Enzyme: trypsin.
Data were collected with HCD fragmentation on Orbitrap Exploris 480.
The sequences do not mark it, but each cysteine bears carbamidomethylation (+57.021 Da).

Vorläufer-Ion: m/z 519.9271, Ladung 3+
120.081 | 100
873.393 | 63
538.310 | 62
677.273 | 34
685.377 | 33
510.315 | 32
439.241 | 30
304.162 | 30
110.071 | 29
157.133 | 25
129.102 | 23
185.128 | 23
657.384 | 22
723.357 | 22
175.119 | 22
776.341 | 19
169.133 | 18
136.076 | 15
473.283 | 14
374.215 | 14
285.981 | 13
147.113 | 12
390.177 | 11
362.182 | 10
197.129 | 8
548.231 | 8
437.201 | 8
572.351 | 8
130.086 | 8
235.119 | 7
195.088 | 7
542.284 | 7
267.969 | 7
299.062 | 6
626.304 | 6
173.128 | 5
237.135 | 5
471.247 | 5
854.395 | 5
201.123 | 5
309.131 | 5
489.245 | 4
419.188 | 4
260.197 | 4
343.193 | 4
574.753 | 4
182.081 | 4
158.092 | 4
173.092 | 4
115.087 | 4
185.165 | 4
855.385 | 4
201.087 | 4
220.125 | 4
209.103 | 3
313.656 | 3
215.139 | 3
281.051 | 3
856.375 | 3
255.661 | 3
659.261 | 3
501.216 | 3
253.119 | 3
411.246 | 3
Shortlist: {"RPGQVFPVEEDER": "99%"}
Modified residues: none
Molecular formula: C67H104N20O23
Calculated mass: 1556.7583 Da
Explained intensity: 60%
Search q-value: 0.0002
Stretches of unproven order: R1-Q4
Annotation: 175.119 = y1 +R, 304.162 = y2 +E, 419.188 = y3 +D, 548.231 = y4 +E, 677.273 = y5 +E, 776.341 = y6 +V, 873.393 = y7 +P, 437.201 = y7 2+, 439.241 = b4, 220.125 = b4 2+, 538.310 = b5 +V, 685.377 = b6 +F, 343.193 = b6 2+, 158.092 = y1-NH3, 659.261 = y5-H2O, 855.385 = y7-H2O, 856.375 = y7-NH3, 237.135 = b2-NH3, 411.246 = a4, 510.315 = a5, 657.384 = a6, 169.133 = int. PV-CO, 197.129 = int. PV, 120.081 = F immonium